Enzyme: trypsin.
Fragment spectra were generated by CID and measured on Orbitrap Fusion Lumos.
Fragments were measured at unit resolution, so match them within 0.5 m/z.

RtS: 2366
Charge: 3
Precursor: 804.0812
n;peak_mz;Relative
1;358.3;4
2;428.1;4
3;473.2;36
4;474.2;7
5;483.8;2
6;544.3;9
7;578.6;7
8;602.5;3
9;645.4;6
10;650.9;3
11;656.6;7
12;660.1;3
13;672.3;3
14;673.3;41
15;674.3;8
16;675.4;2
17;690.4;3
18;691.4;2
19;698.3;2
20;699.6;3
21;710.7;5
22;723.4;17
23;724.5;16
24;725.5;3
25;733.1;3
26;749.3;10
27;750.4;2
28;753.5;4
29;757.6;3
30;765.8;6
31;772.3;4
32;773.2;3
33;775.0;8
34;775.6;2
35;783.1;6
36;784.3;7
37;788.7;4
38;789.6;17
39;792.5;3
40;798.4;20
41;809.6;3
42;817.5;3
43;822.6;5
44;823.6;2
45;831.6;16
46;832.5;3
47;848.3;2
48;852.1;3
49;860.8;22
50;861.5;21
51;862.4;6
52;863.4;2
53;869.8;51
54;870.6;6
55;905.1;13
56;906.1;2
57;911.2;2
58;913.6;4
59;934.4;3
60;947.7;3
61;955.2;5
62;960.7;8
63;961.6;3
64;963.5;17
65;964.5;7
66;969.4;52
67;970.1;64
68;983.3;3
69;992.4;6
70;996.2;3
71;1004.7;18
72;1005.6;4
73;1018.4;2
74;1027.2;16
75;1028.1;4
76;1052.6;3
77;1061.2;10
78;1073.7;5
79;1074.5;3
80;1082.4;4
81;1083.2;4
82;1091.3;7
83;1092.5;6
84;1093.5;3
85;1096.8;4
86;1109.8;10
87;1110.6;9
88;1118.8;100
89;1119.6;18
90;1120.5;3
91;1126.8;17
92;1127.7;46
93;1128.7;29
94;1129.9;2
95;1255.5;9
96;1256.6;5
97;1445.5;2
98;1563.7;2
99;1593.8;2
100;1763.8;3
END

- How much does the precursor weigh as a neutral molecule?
  2409.222 Da, obtained as 3 × (m/z − 1.00728).

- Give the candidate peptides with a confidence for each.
  [+229.1629]-QDAEQPTRYETLFQALDR
Conf.: 99%

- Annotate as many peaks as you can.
  1118.8 is b17 2+, 969.4 is y16 2+ or b14 2+, 869.8 is y14 2+, 673.3 is b4, 473.2 is b2, 860.8 is y14-H2O 2+ or y14-NH3 2+, 798.4 is precursor-H2O 3+, 1004.7 is b15 2+, 963.5 is y8, 831.6 is b12 2+, 1027.2 is y17 2+, 905.1 is b13 2+, 1109.8 is b17-H2O 2+, 1061.2 is b16 2+, 749.3 is y6, 544.3 is b3, 1255.5 is y10, 674.3 is b4 isotope, 775.0 is b11 2+, 964.5 is y8 isotope, 645.4 is a4, 1256.6 is y10 isotope, 358.3 is b1, 750.4 is y6 isotope

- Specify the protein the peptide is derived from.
  Mitochondrial adenyl nucleotide antiporter SLC25A24 (SLC25A24, Q6NUK1), residues 16 to 33.

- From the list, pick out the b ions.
  b1, b2, b3, b4, b11, b12, b13, b15, b16 and b17.